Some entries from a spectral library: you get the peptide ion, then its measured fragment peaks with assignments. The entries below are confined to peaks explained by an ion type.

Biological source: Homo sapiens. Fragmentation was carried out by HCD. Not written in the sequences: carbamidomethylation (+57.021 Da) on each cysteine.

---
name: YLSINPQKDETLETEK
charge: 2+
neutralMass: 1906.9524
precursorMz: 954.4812
peaks:
- [129.102, 28, "y1-18"]
- [136.076, 58, "Imm-Y"]
- [147.113, 44, "y1"]
- [173.129, 25, "LS-28 internal"]
- [201.124, 26, "LS internal"]
- [226.119, 18, "PQ internal"]
- [249.160, 67, "a2"]
- [258.145, 19, "y2-18"]
- [276.156, 21, "y2"]
- [277.155, 74, "b2"]
- [346.176, 77, "b3-18"]
- [364.187, 78, "b3"]
- [377.203, 47, "y3"]
- [459.260, 20, "b4-18"]
- [506.245, 19, "y4"]
- [659.330, 45, "y11(2+)"]
- [716.351, 26, "y12(2+)"]
- [964.445, 22, "y8"]
- [1092.542, 28, "y9"]
- [1317.652, 100, "y11"]
- [1431.697, 35, "y12"]
Confidence in the match: 99%

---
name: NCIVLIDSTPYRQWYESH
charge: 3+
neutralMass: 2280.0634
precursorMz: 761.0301
peaks:
- [110.072, 31, "Imm-H"]
- [136.076, 29, "Imm-Y"]
- [156.077, 65, "y1"]
- [185.165, 12, "IV-28 internal"]
- [213.160, 17, "IV internal"]
- [225.099, 12, "y2-18"]
- [243.109, 45, "y2"]
- [247.087, 16, "a2"]
- [258.055, 9, "b2-17"]
- [275.081, 100, "b2"]
- [371.139, 10, "b3-17"]
- [372.152, 11, "y3"]
- [388.166, 56, "b3"]
- [487.234, 14, "b4"]
- [535.218, 8, "y4"]
- [633.289, 8, "y9(2+)"]
- [727.329, 18, "y11(2+)"]
- [784.845, 25, "y12(2+)"]
- [841.386, 33, "y13(2+)"]
- [897.927, 42, "y14(2+)"]
- [947.462, 51, "y15(2+)"]
- [1004.005, 27, "y16(2+)"]
- [1265.574, 20, "y9"]
Confidence in the match: 99%

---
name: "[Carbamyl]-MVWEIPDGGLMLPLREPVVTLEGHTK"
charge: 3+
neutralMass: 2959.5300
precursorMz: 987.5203
peaks:
- [147.059, 12, "a1"]
- [159.092, 48, "Imm-W"]
- [175.054, 44, "b1"]
- [274.122, 50, "b2"]
- [286.155, 18, "VW internal"]
- [316.129, 54, "WE internal"]
- [385.219, 9, "y3"]
- [415.198, 30, "VWE internal"]
- [429.212, 7, "WEI internal"]
- [432.206, 7, "a3"]
- [440.214, 6, "PDGGL internal"]
- [442.240, 16, "y4"]
- [460.201, 31, "b3"]
- [571.287, 7, "y5"]
- [589.244, 23, "b4"]
- [785.415, 8, "y7"]
- [788.444, 8, "y14(2+)"]
- [1015.563, 6, "y19-17(2+)"]
- [1024.072, 21, "y19(2+)"]
- [1080.608, 6, "y10"]
- [1081.591, 7, "y20(2+)"]
- [1121.107, 20, "y21-18(2+)"]
- [1130.112, 100, "y21(2+)"]
- [1186.654, 16, "y22(2+)"]
- [1251.177, 8, "y23(2+)"]
- [1575.886, 11, "y14"]
Confidence in the match: 99%

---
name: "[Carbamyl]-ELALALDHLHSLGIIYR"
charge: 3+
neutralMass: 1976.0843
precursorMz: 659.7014
peaks:
- [145.061, 25, "a1"]
- [157.133, 15, "LA-28 internal"]
- [173.055, 100, "b1"]
- [175.119, 13, "y1"]
- [185.128, 19, "LA internal"]
- [251.150, 14, "HL internal"]
- [286.139, 89, "b2"]
- [357.176, 43, "b3"]
- [366.176, 18, "LDH internal"]
- [437.213, 14, "ALDH internal"]
- [451.266, 13, "y3"]
- [604.846, 26, "y10(2+)"]
- [621.371, 17, "y5"]
- [718.903, 14, "y12(2+)"]
- [754.421, 42, "y13(2+)"]
- [810.963, 21, "y14(2+)"]
- [821.486, 50, "y7"]
- [846.481, 18, "y15(2+)"]
- [958.545, 89, "y8"]
- [1071.629, 29, "y9"]
Confidence in the match: 99%

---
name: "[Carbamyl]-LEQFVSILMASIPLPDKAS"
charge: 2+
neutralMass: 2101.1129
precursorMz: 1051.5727
peaks:
- [129.103, 29, "a1"]
- [157.098, 12, "b1"]
- [258.110, 30, "EQ internal"]
- [286.140, 17, "b2"]
- [305.183, 12, "y3"]
- [341.183, 28, "PDK internal"]
- [412.219, 11, "PDKA internal"]
- [414.200, 48, "b3"]
- [517.266, 71, "y5"]
- [561.268, 81, "b4"]
- [660.336, 48, "b5"]
- [727.399, 100, "y7"]
- [729.356, 17, "b6-18"]
- [842.443, 36, "b7-18"]
- [927.519, 14, "y9"]
- [973.543, 30, "b8"]
- [998.557, 11, "y10"]
- [1129.608, 17, "y11"]
- [1242.672, 16, "y12"]
- [1442.796, 16, "y14"]
- [1541.847, 13, "y15"]
Confidence in the match: 99%

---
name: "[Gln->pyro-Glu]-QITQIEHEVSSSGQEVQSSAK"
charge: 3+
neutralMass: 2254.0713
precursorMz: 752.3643
peaks:
- [101.071, 30, "Imm-Q"]
- [129.102, 31, "y1-18"]
- [130.086, 20, "y1-17"]
- [147.112, 34, "y1"]
- [186.087, 23, "GQ internal"]
- [197.128, 25, "a2"]
- [212.103, 10, "TQ-18 internal"]
- [218.150, 24, "y2"]
- [230.114, 47, "TQ internal"]
- [267.110, 25, "EH internal"]
- [305.182, 24, "y3"]
- [315.131, 17, "GQE internal"]
- [326.171, 33, "b3"]
- [392.214, 61, "y4"]
- [429.718, 17, "y8-18(2+)"]
- [454.228, 38, "b4"]
- [503.246, 23, "y5-17"]
- [520.271, 74, "y5"]
- [567.310, 19, "b5"]
- [619.339, 86, "y6"]
- [748.382, 100, "y7"]
- [833.408, 22, "b7"]
- [876.434, 32, "y8"]
- [933.463, 74, "y9"]
- [962.457, 100, "b8"]
- [1020.488, 27, "y10"]
- [1061.525, 86, "b9"]
- [1063.511, 18, "y20-18(2+)"]
- [1107.515, 24, "y11"]
- [1148.557, 42, "b10"]
Confidence in the match: 99%